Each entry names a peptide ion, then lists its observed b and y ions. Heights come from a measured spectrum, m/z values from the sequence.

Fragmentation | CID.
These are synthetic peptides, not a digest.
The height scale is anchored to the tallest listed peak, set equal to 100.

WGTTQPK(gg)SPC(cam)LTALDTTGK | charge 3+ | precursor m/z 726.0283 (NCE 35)
244.108 1 b2
261.132 2 y5^2+
305.182 1 y3
345.156 5 b3
406.230 5 y4
446.203 2 b4
457.230 1 b7^2+
460.258 2 y9^2+
500.746 2 b8^2+
521.257 11 y5
540.274 5 y10^2+
549.272 1 b9^2+
574.262 24 b5
588.800 41 y11^2+
629.288 5 b10^2+
632.316 24 y12^2+
634.341 18 y6
685.830 7 b11^2+
705.378 19 y7
753.385 2 y13^2+
771.872 6 b13^2+
801.911 100 y14^2+
806.425 26 y8
828.414 4 b14^2+
865.941 4 y15^2+
885.928 14 b15^2+
913.453 11 b7
916.465 6 y16^2+
919.509 13 y9
936.451 12 b16^2+
966.988 7 y17^2+
986.975 2 b17^2+
995.499 9 y18^2+
1000.485 15 b8
1015.486 3 b18^2+
1079.540 2 y10
1176.593 9 y11
1263.625 2 y12

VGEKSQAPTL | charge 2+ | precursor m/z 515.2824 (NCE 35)
157.097 1 b2
233.150 5 y2
286.140 3 b3
330.202 67 y3
399.211 7 b8^2+
401.239 17 y4
414.235 3 b4
437.237 2 y8^2+
449.735 41 b9^2+
465.748 3 y9^2+
501.267 2 b5
616.330 4 y6
629.325 21 b6
700.362 100 b7
744.425 7 y7
797.415 3 b8
873.468 4 y8
898.463 5 b9
930.489 5 y9

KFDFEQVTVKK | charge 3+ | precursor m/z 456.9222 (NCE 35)
147.113 6 y1
238.166 11 y4^2+
275.208 9 y2
276.171 5 b2
287.700 12 y5^2+
334.158 11 b5^2+
351.729 22 y6^2+
374.276 22 y3
391.198 13 b3
398.187 13 b6^2+
416.250 6 y7^2+
447.721 14 b7^2+
475.324 100 y4
489.785 25 y8^2+
498.245 6 b8^2+
538.266 21 b4
547.298 19 y9^2+
547.779 14 b9^2+
574.392 48 y5
611.827 12 b10^2+
620.832 98 y10^2+
667.309 31 b5
702.451 9 y6
795.367 24 b6
831.493 2 y7
894.436 4 b7
978.562 1 y8
1094.552 2 b9

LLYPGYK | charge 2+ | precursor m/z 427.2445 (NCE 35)
227.175 31 b2
314.160 1 y5^2+
390.239 7 b3
464.250 15 y4
627.314 100 y5
740.398 6 y6

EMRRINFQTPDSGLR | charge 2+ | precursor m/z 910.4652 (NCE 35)
417.191 4 b3
432.257 96 y4
573.293 2 b4
588.801 2 b9^2+
644.336 6 y6
686.377 13 b5
694.841 47 b11^2+
702.373 9 y12^2+
745.384 6 y7
780.424 2 y13^2+
800.420 6 b6
823.409 100 b14^2+
845.944 72 y14^2+
873.442 4 y8
1020.511 6 y9
1075.547 2 b8
1134.554 4 y10
1247.638 8 y11
1273.647 6 b10
1388.674 57 b11
1403.739 4 y12
1645.812 2 b14

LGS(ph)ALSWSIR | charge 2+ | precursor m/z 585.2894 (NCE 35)
171.113 2 b2
175.119 4 y1
288.203 7 y2
338.111 4 b3
375.235 40 y3
381.219 2 y6^2+
409.148 2 b4
500.237 12 y8^2+
522.232 7 b5
528.747 4 y9^2+
561.314 37 y4
609.264 1 b6
648.346 100 y5
761.430 30 y6
795.344 2 b7
832.468 9 y7
995.460 2 b9
999.466 5 y8
1056.487 3 y9

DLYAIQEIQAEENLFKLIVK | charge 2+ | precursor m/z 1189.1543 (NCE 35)
359.265 9 y3
392.182 26 b3
463.219 47 b4
472.349 22 y4
576.303 19 b5
600.444 20 y5
616.866 1 y10^2+
704.361 16 b6
747.513 25 y6
772.956 4 y13^2+
833.404 61 b7
837.477 1 y14^2+
860.597 18 y7
901.507 18 y15^2+
946.488 69 b8
953.483 16 b16^2+
958.049 25 y16^2+
974.640 55 y8
993.567 41 y17^2+
1010.025 20 b17^2+
1066.567 3 b18^2+
1074.547 44 b9
1103.682 52 y9
1116.102 3 b19^2+
1131.641 60 y19^2+
1145.584 32 b10
1232.725 51 y10
1274.626 19 b11
1303.762 100 y11
1403.669 19 b12
1431.821 84 y12
1517.712 4 b13
1544.905 58 y13
1630.796 27 b14
1673.947 41 y14
1777.864 36 b15
1802.006 31 y15
1915.090 3 y16